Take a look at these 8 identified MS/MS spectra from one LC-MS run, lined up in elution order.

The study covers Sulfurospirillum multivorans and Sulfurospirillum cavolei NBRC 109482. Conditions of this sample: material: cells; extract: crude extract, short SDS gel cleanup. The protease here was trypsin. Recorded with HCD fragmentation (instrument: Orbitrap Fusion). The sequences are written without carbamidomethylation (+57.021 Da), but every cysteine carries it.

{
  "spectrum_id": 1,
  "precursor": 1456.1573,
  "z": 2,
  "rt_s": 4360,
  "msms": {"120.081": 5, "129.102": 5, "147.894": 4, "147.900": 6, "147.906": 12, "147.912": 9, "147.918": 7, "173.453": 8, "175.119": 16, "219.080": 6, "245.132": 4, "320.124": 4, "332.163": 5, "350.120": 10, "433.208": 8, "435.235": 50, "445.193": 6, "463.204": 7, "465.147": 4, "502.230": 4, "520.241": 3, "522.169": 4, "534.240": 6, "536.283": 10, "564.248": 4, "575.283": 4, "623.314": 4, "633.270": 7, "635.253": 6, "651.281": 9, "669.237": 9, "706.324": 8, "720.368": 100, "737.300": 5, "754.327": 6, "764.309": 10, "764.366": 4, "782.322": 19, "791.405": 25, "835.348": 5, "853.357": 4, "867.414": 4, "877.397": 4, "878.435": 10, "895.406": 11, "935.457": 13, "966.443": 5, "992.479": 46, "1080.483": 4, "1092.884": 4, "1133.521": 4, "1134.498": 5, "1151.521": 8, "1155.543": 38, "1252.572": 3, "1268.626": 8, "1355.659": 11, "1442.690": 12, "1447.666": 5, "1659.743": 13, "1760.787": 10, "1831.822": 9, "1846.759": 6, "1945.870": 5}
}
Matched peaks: 175.119: y1 +R | 435.235: y3 +PY | 536.283: y4 +T | 623.314: y5 +S | 720.368: y6 +P | 791.405: y7 +A | 878.435: y8 +S | 935.457: y9 +G | 992.479: y10 +G | 1155.543: y11 +Y | 1268.626: y12 +I | 1355.659: y13 +S | 1442.690: y14 +S | 1659.743: y16 +GC | 1760.787: y17 +T | 1831.822: y18 +A | 1945.870: y19 +N | 433.208: b4 | 520.241: b5 +S | 651.281: b6 +M | 782.322: b7 +M | 895.406: b8 +I | 966.443: b9 +A | 1080.483: b10 +N | 1151.521: b11 +A | 1252.572: b12 +T | 502.230: b5-H2O | 633.270: b6-H2O | 764.309: b7-H2O | 877.397: b8-H2O | 1133.521: b11-H2O | 1134.498: b11-NH3 | 754.327: a7 | 867.414: a8 | 219.080: int(SM) | 245.132: int(MI) | 320.124: int(FGD) | 350.120: int(SMM) | 463.204: int(SMMI) | 465.147: int(DSMM) | 120.081: F immonium
Candidate peptides: {"LFGDSMMIANATGCSSIYGGSAPSTPYR": "almost certain"}
Chemical formula: C124H191N33O42S3
Error: +0.5 ppm
Backbone bonds with an ion: 22 of 27

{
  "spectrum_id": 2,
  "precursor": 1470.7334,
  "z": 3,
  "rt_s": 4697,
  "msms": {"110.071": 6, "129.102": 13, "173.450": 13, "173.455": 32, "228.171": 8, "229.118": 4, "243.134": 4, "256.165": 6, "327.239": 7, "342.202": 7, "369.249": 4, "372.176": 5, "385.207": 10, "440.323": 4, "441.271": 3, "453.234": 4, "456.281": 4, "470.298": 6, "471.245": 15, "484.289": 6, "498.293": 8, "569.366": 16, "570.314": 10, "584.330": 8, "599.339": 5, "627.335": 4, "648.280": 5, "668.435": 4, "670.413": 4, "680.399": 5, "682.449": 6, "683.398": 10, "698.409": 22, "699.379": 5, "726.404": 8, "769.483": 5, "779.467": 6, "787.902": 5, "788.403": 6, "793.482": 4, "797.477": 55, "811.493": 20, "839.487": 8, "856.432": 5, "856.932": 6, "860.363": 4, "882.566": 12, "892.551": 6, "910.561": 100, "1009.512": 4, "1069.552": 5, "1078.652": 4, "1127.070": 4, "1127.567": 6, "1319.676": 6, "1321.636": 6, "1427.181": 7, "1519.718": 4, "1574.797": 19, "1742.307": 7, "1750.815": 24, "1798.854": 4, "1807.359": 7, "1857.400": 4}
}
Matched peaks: 484.289: y4 | 699.379: y6 +TN | 1009.512: y8 +YF | 1319.676: y11 +PNV | 1574.797: y14 +PGT | 787.902: y14++ | 856.432: y15++ +H | 1069.552: y19++ | 1127.070: y20++ +D | 1427.181: y26++ | 1519.718: y28++ +NA | 1750.815: y32++ | 1807.359: y33++ +L | 228.171: b2 +VK | 327.239: b3 +V | 456.281: b4 +E | 569.366: b5 +L | 698.409: b6 +E | 797.477: b7 +V | 910.561: b8 +L | 1078.652: b10 +PA | 129.102: y1-H2O | 1742.307: y32-NH3++ | 1798.854: y33-NH3++ | 680.399: b6-H2O | 779.467: b7-H2O | 892.551: b8-H2O | 670.413: a6 | 769.483: a7 | 882.566: a8 | 229.118: int(VE) | 243.134: int(EL) | 342.202: int(VEL) | 372.176: int(ELE) | 470.298: int(KVEL) | 471.245: int(VELE) | 648.280: int(PAYMNA) | 110.071: H immonium | 788.403: y14++ 13C | 856.932: y15++ 13C | 1127.567: y20++ 13C
Candidate peptides: {"VKVELEVLPAYMNAPDAMADDAIEIHPGTPNVYFTNHISK": "highly likely"}
Chemical formula: C198H305N49O61S2
Error: +1.6 ppm
Backbone bonds with an ion: 18 of 39

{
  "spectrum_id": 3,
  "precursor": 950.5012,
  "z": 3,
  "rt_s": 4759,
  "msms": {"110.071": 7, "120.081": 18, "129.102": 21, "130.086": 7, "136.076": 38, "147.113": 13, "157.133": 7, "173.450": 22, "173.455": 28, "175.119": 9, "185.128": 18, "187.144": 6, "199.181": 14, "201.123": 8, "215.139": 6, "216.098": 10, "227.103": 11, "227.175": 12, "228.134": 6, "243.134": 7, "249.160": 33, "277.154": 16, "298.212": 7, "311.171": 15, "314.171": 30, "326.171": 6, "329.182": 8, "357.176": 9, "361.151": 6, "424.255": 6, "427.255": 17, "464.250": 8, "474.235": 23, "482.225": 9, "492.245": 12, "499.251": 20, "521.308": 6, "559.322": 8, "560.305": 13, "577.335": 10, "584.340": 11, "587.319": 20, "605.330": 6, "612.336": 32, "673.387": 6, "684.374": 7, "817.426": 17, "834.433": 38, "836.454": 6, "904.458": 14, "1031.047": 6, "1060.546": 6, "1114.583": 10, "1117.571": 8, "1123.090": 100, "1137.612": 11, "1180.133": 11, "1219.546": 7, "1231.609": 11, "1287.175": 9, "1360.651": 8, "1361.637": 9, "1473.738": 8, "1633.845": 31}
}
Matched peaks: 147.113: y1 +K | 560.305: y5 | 673.387: y6 +I | 836.454: y7 +Y | 1633.845: y14 | 817.426: y14++ | 1031.047: y18++ | 1123.090: y20++ +PS | 1287.175: y24++ | 277.154: b2 +YL | 492.245: b5 +GGT | 605.330: b6 +I | 129.102: y1-H2O | 130.086: y1-NH3 | 1114.583: y20-NH3++ | 474.235: b5-H2O | 587.319: b6-H2O | 684.374: b7-H2O | 249.160: a2 | 464.250: a5 | 577.335: a6 | 187.144: int(TI-CO) | 201.123: int(SL) | 215.139: int(TI) | 216.098: int(GGT) | 228.134: int(LN) | 326.171: int(IPD) | 329.182: int(LGGT) | 357.176: int(QID) | 499.251: int(PSSLN) | 612.336: int(PSSLNI) | 136.076: Y immonium
Candidate peptides: {"YLGGTIPSSLNIPDTQIDKYIGQLDK": "highly likely"}
Chemical formula: C128H205N31O42
Error: -1.4 ppm
Backbone bonds with an ion: 9 of 25

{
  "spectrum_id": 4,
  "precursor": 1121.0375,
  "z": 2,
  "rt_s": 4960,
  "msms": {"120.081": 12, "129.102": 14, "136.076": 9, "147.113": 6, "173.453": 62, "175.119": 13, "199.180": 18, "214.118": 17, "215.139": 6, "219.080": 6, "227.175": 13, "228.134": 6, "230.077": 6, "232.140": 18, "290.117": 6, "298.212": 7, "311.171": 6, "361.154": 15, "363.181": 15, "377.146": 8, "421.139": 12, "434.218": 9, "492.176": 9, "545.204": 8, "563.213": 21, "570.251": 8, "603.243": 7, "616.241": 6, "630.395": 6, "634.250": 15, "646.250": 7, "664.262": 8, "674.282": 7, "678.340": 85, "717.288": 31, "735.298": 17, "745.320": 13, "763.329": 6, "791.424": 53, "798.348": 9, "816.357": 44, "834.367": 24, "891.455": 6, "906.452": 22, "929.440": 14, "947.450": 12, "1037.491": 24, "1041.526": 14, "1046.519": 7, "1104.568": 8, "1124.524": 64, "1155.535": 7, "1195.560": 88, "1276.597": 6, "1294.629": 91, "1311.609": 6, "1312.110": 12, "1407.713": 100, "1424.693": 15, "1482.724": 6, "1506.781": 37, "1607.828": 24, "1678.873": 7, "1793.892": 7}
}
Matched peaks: 175.119: y1 +R | 232.140: y2 +G | 363.181: y3 +M | 434.218: y4 +A | 678.340: y6 +PF | 791.424: y7 +L | 906.452: y8 +D | 1037.491: y9 +M | 1124.524: y10 +S | 1195.560: y11 +A | 1294.629: y12 +V | 1407.713: y13 +I | 1506.781: y14 +V | 1607.828: y15 +T | 1678.873: y16 +A | 1793.892: y17 +D | 214.118: b3 +AAA | 361.154: b4 +M(+15.99) | 563.213: b6 +SD | 634.250: b7 +A | 735.298: b8 +T | 834.367: b9 +V | 947.450: b10 +I | 1046.519: b11 +V | 545.204: b6-H2O | 570.251: b7-CH4SO | 616.241: b7-H2O | 717.288: b8-H2O | 816.357: b9-H2O | 929.440: b10-H2O | 219.080: int(AM(+15.99)) | 290.117: int(AAM(+15.99)) | 377.146: int(AAM(+15.99)S) | 421.139: int(AM(+15.99)SD) | 120.081: F immonium
Candidate peptides: {"AAAM(+15.99)SDATVIVASMDLPFAMGR": "almost certain"}
Chemical formula: C95H157N25O31S3
Error: -1.6 ppm
Backbone bonds with an ion: 18 of 21

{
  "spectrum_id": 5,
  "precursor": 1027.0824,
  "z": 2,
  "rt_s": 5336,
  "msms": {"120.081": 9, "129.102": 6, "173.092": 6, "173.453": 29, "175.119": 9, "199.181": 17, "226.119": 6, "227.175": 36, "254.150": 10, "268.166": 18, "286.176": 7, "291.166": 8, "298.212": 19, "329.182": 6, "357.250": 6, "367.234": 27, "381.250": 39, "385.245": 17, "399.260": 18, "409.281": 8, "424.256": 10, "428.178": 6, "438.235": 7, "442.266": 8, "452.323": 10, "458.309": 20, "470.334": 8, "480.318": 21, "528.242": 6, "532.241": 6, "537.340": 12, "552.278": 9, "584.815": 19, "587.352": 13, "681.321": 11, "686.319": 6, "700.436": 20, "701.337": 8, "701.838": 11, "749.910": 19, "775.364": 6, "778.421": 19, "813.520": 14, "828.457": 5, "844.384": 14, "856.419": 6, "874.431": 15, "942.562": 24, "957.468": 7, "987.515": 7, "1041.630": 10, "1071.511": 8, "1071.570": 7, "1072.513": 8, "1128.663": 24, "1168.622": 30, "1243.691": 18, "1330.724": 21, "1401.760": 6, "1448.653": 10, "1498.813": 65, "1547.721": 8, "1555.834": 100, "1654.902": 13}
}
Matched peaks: 175.119: y1 +R | 458.309: y4 +GLI | 587.352: y5 +E | 700.436: y6 +L | 813.520: y7 +I | 942.562: y8 +E | 1041.630: y9 +V | 1128.663: y10 +S | 1243.691: y11 +D | 1330.724: y12 +S | 1401.760: y13 +A | 1498.813: y14 +P | 749.910: y14++ | 1555.834: y15 +G | 778.421: y15++ | 1654.902: y16 +V | 227.175: b2 +IL | 298.212: b3 +A | 399.260: b4 +T | 381.250: b4-H2O | 480.318: b5-H2O | 537.340: b6-H2O | 199.181: a2 | 173.092: int(AT) | 226.119: int(GPA) | 254.150: int(VGP) | 268.166: int(LAT-H2O) | 286.176: int(LAT) | 329.182: int(ATVG) | 385.245: int(LATV)
Candidate peptides: {"ILATVGPASDSVEILEGLIR": "almost certain"}
Chemical formula: C91H157N23O30
Error: +1.7 ppm
Backbone bonds with an ion: 16 of 19

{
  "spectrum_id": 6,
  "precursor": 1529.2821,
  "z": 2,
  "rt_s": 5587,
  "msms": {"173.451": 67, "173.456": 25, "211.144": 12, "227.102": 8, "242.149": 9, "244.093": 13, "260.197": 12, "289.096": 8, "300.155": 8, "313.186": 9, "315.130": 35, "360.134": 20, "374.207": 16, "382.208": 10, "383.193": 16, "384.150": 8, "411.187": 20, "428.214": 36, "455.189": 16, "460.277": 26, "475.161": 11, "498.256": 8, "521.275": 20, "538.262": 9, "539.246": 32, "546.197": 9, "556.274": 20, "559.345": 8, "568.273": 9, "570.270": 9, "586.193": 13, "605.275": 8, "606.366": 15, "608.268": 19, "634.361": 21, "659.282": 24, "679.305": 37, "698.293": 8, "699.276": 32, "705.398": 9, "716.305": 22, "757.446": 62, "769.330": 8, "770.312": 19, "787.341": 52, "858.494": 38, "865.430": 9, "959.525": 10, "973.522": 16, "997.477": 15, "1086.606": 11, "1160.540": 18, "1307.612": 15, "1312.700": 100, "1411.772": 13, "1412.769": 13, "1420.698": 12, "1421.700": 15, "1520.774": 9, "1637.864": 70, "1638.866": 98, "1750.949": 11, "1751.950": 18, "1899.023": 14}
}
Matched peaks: 260.197: y2 +IK | 460.277: y4 +AE | 559.345: y5 +V | 757.446: y7 +PT | 858.494: y8 +T | 973.522: y9 +D | 1086.606: y10 +L | 1312.700: y12 +PE | 1411.772: y13 +V | 1637.864: y15 +PE | 1750.949: y16 +L | 244.093: b2 +QD | 315.130: b3 +A | 428.214: b4 +L | 556.274: b5 +Q | 716.305: b6 +C | 787.341: b7 +A | 997.477: b9 +PL | 1160.540: b10 +Y | 1307.612: b11 +F | 1420.698: b12 +L | 411.187: b4-NH3 | 538.262: b5-H2O | 539.246: b5-NH3 | 698.293: b6-H2O | 699.276: b6-NH3 | 769.330: b7-H2O | 770.312: b7-NH3 | 1520.774: p-NH3++ | 211.144: int(PL) | 227.102: int(PE) | 242.149: int(LQ) | 289.096: int(QC) | 300.155: int(DAL) | 313.186: int(ALQ) | 360.134: int(QCA) | 374.207: int(PLY) | 498.256: int(PTVAE) | 521.275: int(PLYF) | 634.361: int(PLYFL) | 1412.769: y13 13C | 1421.700: b12 13C | 1638.866: y15 13C | 1751.950: y16 13C
Candidate peptides: {"QDALQCAPLYFLPEVPELDTPTVAEIK": "almost certain"}
Chemical formula: C139H217N31O44S
Error: +2.6 ppm
Backbone bonds with an ion: 19 of 26

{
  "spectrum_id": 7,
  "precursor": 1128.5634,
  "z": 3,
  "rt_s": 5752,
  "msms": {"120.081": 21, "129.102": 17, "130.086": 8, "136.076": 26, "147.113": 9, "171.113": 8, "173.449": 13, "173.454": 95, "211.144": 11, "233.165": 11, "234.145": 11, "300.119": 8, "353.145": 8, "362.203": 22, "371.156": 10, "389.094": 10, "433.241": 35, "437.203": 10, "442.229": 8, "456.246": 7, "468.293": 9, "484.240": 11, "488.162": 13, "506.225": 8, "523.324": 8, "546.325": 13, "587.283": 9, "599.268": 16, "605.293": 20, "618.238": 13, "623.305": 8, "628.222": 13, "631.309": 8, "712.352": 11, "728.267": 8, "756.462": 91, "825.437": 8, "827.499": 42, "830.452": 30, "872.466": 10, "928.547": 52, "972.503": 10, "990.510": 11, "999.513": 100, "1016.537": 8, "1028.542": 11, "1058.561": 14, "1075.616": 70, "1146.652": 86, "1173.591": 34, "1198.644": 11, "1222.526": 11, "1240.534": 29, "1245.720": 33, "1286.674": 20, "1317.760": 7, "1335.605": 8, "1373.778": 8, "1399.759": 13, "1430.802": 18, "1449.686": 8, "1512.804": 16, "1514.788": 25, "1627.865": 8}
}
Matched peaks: 147.113: y1 +K | 234.145: y2 +S | 362.203: y4 +GA | 433.241: y5 +A | 546.325: y6 +I | 756.462: y8 +PL | 827.499: y9 +A | 928.547: y10 +T | 1075.616: y11 +F | 1146.652: y12 +A | 1245.720: y13 +V | 1373.778: y15 +GA | 1430.802: y16 +G | 437.203: b4 | 623.305: b6 +SV | 1240.534: b12 | 129.102: y1-H2O | 130.086: y1-NH3 | 506.225: b5-H2O | 605.293: b6-H2O | 1222.526: b12-H2O | 1335.605: b13-H2O | 1449.686: b14-NH3 | 171.113: int(LG) | 211.144: int(PL) | 442.229: int(DNVI) | 523.324: int(PLIAGA) | 120.081: F immonium | 136.076: Y immonium
Candidate peptides: {"TAYTSVSSDDNVILGMGNGAGGAVAFTAPLIAGASK": "highly likely"}
Chemical formula: C146H235N39O51S
Error: -0.9 ppm
Backbone bonds with an ion: 16 of 35

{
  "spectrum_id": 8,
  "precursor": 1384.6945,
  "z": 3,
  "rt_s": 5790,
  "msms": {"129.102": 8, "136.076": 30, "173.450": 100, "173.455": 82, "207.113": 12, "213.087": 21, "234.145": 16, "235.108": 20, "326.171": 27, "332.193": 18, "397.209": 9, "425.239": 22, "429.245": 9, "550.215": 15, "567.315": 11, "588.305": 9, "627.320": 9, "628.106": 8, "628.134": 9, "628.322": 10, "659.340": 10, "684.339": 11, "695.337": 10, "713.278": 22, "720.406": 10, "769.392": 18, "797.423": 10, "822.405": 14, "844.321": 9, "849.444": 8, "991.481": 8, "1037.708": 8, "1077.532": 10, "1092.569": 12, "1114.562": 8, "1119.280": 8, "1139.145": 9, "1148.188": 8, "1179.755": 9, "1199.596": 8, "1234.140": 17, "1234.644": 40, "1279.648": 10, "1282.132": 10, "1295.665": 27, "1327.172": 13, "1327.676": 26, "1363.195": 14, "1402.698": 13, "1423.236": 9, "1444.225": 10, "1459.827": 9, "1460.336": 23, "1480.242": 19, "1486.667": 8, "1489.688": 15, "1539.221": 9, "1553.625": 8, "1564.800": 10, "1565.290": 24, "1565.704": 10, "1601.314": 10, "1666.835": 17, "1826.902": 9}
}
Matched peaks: 332.193: y3 +NAK | 720.406: y6 +FQI | 849.444: y7 +E | 1114.562: y9 +HQ | 1092.569: y20++ | 1234.140: y23++ +PSV | 1327.172: y25++ +GE | 1444.225: y27++ +YA | 1564.800: y30++ +GLA | 235.108: b2 +AY | 822.405: b7 | 129.102: y1-H2O | 207.113: a2 | 136.076: Y immonium | 1234.644: y23++ 13C | 1327.676: y25++ 13C | 1565.290: y30++ 13C
Candidate peptides: {"AYYPDLVMAGLAYAGEPSVTGGLGVANLWTHQEFQINAK": "highly likely"}
Chemical formula: C190H283N47O56S
Error: +3.7 ppm
Backbone bonds with an ion: 11 of 38